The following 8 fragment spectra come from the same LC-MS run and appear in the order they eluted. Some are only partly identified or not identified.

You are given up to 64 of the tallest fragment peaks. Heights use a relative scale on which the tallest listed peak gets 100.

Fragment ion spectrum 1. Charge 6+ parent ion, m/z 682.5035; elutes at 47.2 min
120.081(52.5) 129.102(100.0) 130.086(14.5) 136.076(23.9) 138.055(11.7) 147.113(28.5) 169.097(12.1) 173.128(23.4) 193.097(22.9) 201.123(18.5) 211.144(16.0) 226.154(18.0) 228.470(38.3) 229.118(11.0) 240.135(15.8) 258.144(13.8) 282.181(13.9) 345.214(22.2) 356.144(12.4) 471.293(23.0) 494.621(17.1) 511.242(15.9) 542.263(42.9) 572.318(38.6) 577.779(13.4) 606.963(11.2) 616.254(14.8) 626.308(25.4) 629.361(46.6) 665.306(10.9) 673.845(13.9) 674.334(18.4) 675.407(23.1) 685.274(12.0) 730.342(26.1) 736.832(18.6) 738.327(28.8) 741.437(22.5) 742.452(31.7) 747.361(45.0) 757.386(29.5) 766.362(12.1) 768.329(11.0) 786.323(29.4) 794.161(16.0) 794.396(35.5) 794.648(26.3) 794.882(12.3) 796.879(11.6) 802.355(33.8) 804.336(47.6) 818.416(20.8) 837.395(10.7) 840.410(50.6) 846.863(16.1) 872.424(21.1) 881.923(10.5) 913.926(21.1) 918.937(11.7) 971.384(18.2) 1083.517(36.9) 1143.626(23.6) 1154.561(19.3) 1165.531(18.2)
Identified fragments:
147.113 y1
345.214 y3
675.407 y6
1143.626 y10
572.318 y10(2+)
741.437 y13(2+)
494.621 y13(3+)
616.254 b5
804.336 b7
129.102 y1-H2O
130.086 y1-NH3
240.135 b2-NH3
120.081 b2-H2O(2+)
685.274 b6-H2O
786.323 b7-H2O
356.144 int PEE
136.076 immonium Y
Sequence: KQEDDSTISTEFEKPSENYHQDPKLPEEITTKPTK
Confidence: 60%

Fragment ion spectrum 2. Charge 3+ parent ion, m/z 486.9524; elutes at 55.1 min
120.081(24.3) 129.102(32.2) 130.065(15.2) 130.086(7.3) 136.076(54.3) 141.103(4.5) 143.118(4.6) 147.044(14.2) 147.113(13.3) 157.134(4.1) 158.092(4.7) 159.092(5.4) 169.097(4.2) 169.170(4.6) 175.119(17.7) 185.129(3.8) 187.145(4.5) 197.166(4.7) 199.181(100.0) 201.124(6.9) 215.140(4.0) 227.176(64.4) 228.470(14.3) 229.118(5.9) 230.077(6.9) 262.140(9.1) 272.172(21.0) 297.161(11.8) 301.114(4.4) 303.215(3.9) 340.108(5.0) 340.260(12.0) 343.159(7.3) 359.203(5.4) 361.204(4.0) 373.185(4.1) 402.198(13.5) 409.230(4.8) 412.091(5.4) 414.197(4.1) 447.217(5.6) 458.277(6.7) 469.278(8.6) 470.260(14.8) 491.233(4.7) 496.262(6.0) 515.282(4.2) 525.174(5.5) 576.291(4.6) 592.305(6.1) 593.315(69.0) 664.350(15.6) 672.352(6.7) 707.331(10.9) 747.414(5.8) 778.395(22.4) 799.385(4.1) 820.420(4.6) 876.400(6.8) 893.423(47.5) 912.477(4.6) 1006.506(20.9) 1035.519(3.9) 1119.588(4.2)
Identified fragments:
175.119 y1
272.172 y2
409.230 y3
496.262 y4
593.315 y5
297.161 y5(2+)
664.350 y6
778.395 y7
893.423 y8
447.217 y8(2+)
1006.506 y9
1119.588 y10
227.176 b2
340.260 b3
158.092 y1-NH3
576.291 y5-NH3
876.400 y8-NH3
199.181 a2
141.103 int AP-CO
169.097 int AP
201.124 int ID-CO
229.118 int ID
230.077 int DN
301.114 int DNA
343.159 int IDN
414.197 int IDNA
Sequence: ILLLIDNAPSHPR
Confidence: 99%
Modified residues: none
Cleavages seen: 11 of 12
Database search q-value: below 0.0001

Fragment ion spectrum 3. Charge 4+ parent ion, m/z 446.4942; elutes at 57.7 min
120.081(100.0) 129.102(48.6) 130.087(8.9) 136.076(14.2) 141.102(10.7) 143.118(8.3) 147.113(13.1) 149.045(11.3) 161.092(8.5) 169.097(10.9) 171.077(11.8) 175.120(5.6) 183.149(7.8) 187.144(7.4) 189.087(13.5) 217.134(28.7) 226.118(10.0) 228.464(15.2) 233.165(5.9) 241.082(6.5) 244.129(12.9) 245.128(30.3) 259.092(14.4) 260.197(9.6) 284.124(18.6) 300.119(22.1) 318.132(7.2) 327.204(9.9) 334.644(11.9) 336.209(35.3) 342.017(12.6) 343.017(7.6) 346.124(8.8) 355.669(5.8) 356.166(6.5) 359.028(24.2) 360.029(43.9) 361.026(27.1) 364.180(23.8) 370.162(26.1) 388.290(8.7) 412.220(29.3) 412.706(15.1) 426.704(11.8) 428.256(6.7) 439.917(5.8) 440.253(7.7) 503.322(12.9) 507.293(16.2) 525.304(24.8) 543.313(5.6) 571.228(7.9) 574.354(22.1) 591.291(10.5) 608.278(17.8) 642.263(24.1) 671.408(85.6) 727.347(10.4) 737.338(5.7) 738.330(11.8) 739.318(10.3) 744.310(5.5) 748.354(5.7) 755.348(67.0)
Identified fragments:
147.113 y1
260.197 y2
388.290 y3
503.322 y4
574.354 y5
671.408 y6
336.209 y6(2+)
571.228 b5
642.263 b6
755.348 b7
426.704 b8(2+)
129.102 y1-H2O
130.087 y1-NH3
327.204 y6-H2O(2+)
737.338 b7-H2O
727.347 a7
284.124 int PAD
412.220 int PADK
525.304 int PADKL
120.081 immonium F
Sequence: FNGHDALPFIPADKLK
Confidence: 99%
Modified residues: none
Cleavages seen: 10 of 15
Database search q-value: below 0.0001

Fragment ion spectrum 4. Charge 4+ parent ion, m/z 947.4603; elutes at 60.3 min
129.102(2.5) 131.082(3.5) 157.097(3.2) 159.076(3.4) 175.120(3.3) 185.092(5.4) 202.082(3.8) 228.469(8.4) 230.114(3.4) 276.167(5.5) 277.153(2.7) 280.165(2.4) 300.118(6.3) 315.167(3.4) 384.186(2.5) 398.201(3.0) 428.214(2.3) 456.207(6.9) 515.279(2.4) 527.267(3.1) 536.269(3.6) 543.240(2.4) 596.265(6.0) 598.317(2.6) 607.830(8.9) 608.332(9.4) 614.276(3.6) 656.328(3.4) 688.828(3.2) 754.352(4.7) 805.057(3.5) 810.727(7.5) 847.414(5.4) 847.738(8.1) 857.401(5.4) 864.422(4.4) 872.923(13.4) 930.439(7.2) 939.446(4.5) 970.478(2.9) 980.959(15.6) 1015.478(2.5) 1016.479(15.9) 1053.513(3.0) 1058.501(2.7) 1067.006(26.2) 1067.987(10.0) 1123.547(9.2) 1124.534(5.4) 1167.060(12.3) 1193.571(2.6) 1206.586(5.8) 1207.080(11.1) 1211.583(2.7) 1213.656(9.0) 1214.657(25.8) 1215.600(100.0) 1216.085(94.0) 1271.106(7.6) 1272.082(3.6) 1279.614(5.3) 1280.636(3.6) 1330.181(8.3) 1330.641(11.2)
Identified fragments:
175.120 y1
276.167 y2
872.923 y13(2+)
930.439 y14(2+)
980.959 y15(2+)
1016.479 y16(2+)
1067.006 y17(2+)
1123.547 y18(2+)
1167.060 y19(2+)
1215.600 y20(2+)
810.727 y20(3+)
1279.614 y21(2+)
159.076 b2
614.276 b7
1015.478 b11
1206.586 y20-H2O(2+)
1207.080 y20-NH3(2+)
1271.106 y21-NH3(2+)
596.265 b7-H2O
1211.583 b13-H2O
131.082 a2
129.102 int GV-CO
157.097 int GV
185.092 int PS
202.082 int SN
230.114 int TQ
300.118 int PSD
315.167 int LSN
456.207 int PSDGV
543.240 int PSDGVS
Sequence: GTPSDGVSLSNLTQPSLTATDQQQQEEHYRIETR
Confidence: 90%
Modified residues: none
Cleavages seen: 14 of 33
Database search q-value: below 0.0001

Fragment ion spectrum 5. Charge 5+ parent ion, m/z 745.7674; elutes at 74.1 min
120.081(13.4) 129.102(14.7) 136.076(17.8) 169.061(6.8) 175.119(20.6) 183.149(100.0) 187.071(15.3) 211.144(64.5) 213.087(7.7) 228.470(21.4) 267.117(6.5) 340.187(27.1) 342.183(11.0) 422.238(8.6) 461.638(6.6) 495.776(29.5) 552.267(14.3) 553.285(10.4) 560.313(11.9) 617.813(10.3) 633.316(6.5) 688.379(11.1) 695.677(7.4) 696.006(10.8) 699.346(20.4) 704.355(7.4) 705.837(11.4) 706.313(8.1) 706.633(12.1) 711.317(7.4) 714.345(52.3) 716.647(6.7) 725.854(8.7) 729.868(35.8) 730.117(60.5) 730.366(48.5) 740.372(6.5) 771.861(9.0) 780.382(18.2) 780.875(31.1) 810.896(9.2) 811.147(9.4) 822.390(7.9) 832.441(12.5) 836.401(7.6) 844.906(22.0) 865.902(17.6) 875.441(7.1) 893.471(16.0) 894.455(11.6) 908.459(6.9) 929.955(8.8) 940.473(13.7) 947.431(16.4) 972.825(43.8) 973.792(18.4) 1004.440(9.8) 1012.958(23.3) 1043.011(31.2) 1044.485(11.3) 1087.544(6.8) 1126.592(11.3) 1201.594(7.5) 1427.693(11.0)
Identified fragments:
175.119 y1
495.776 y9(2+)
553.285 y10(2+)
617.813 y11(2+)
699.346 y12(2+)
780.875 y13(2+)
844.906 y14(2+)
894.455 y15(2+)
929.955 y16(2+)
1043.011 y18(2+)
695.677 y18(3+)
940.473 y24(3+)
972.825 y25(3+)
187.071 b2
688.379 y6-H2O
1087.544 y10-H2O
771.861 y13-H2O(2+)
836.401 y14-NH3(2+)
169.061 b2-H2O
340.187 int PIE
552.267 int PIEPD
704.355 int PPVSHW
120.081 immonium F
136.076 immonium Y
696.006 y18(3+) isotope
Sequence: EGAPIEPDPPVSHWKPEAVQYYEDGARIEAAFR
Confidence: 90%
Modified residues: none
Cleavages seen: 13 of 32
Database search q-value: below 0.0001

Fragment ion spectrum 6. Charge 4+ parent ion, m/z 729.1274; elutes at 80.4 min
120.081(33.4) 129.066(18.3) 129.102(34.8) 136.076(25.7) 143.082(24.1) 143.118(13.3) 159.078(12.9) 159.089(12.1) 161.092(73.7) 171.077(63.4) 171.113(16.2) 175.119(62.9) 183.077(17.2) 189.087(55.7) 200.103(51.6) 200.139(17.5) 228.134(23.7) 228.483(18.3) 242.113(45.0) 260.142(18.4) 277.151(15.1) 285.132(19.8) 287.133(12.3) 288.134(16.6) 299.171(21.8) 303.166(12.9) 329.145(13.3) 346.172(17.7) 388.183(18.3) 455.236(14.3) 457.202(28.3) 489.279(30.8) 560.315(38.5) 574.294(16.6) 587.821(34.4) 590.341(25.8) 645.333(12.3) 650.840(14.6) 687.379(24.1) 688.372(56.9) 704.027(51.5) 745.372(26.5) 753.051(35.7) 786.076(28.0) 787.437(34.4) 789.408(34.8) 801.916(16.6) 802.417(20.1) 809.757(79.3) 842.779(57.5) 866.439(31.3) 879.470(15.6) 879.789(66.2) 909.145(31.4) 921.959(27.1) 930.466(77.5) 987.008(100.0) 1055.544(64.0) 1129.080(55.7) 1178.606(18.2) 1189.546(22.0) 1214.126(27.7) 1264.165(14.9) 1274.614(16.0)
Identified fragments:
175.119 y1
590.341 y4
587.821 y9(2+)
645.333 y10(2+)
745.372 y12(2+)
801.916 y13(2+)
866.439 y14(2+)
930.466 y15(2+)
987.008 y16(2+)
1055.544 y17(2+)
704.027 y17(3+)
1129.080 y18(2+)
753.051 y18(3+)
1178.606 y19(2+)
786.076 y19(3+)
1214.126 y20(2+)
809.757 y20(3+)
842.779 y21(3+)
909.145 y23(3+)
189.087 b2
388.183 b4
921.959 y15-NH3(2+)
171.077 b2-H2O
242.113 b3-H2O
161.092 a2
143.118 int VA-CO
159.078 int SA
171.113 int VA
200.103 int AQ
200.139 int QV-CO
228.134 int QV
287.133 int SAQ
288.134 int WT
299.171 int AQV
120.081 immonium F
159.089 immonium W
802.417 y13(2+) isotope
Sequence: TSAQVAVFHLQEIAEDELARDWTKR
Confidence: 99%
Modified residues: none
Cleavages seen: 15 of 24
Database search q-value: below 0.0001

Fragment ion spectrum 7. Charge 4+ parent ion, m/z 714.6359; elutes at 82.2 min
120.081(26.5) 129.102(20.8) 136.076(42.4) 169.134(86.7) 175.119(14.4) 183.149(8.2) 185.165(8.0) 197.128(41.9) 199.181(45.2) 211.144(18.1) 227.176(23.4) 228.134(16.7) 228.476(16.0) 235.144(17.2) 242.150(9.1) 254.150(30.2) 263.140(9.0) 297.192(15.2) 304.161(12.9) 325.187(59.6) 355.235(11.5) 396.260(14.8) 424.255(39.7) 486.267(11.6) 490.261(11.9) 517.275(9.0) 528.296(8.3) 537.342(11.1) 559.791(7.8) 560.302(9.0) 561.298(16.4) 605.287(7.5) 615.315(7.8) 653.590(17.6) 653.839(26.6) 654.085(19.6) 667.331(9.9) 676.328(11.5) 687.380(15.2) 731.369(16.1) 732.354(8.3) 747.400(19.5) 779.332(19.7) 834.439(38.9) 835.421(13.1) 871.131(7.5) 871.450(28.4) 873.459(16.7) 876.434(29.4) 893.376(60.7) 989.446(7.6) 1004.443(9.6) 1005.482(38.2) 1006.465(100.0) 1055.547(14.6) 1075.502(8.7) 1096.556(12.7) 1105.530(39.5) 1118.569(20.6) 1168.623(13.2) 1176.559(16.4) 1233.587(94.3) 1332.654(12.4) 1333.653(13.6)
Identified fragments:
175.119 y1
304.161 y2
561.298 y4
747.400 y6
876.434 y7
1005.482 y8
1118.569 y9
559.791 y9(2+)
1333.653 y11
667.331 y11(2+)
1096.556 y18(2+)
731.369 y18(3+)
834.439 y21(3+)
227.176 b2
355.235 b3
615.315 y10-NH3(2+)
199.181 a2
136.076 immonium Y
Sequence: LLQPLVPRYEEALSQLEESVKEER
Confidence: 90%
Modified residues: none
Cleavages seen: 11 of 23
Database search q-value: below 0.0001

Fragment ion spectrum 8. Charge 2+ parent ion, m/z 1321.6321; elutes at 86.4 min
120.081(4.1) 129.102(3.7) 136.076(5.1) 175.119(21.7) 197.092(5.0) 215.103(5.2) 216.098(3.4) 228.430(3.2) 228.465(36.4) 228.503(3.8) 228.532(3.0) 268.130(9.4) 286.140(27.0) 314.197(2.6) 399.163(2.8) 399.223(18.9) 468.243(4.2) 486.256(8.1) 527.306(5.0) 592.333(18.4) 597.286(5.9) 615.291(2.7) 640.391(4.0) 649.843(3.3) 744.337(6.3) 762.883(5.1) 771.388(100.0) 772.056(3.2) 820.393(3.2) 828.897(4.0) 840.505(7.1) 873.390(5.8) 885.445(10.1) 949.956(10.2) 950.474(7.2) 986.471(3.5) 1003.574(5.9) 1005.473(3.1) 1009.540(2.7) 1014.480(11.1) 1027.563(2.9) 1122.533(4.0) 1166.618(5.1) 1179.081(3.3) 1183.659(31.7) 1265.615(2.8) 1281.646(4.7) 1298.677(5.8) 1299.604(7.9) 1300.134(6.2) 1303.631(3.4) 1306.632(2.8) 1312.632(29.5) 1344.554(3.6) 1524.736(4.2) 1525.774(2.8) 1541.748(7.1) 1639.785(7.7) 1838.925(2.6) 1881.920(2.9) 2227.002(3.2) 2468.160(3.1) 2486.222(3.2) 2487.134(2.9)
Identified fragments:
175.119 y1
1183.659 y9
1298.677 y10
1541.748 y12
771.388 y12(2+)
828.897 y13(2+)
885.445 y14(2+)
949.956 y15(2+)
1014.480 y16(2+)
1122.533 y18(2+)
1179.081 y19(2+)
215.103 b2
286.140 b3
399.223 b4
486.256 b5
615.291 b6
744.337 b7
873.390 b8
986.471 b9
1344.554 b12
2468.160 b21
314.197 y2-NH3
527.306 y4-NH3
640.391 y5-NH3
840.505 y7-NH3
1003.574 y8-NH3
1166.618 y9-NH3
1281.646 y10-NH3
1524.736 y12-NH3
762.883 y12-NH3(2+)
1639.785 y13-NH3
820.393 y13-NH3(2+)
1881.920 y15-NH3
1005.473 y16-H2O(2+)
2227.002 y18-NH3
197.092 b2-H2O
268.130 b3-H2O
468.243 b5-H2O
597.286 b6-H2O
1312.632 precursor-H2O(2+)
136.076 immonium Y
Sequence: (+42.01)-ATALSEEELDNEDYYSLLNVRR
Confidence: 99%
Modified residues: acetylation on the N-terminus
Cleavages seen: 12 of 21
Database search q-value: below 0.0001

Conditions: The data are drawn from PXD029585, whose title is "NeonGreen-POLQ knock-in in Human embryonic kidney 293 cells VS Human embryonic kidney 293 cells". Organism: Homo sapiens. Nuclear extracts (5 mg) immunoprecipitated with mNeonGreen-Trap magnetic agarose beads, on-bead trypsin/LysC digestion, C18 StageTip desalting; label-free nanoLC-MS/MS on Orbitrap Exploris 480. Proteolytic enzyme: trypsin. Instrument: Orbitrap Exploris 480; fragmentation: HCD.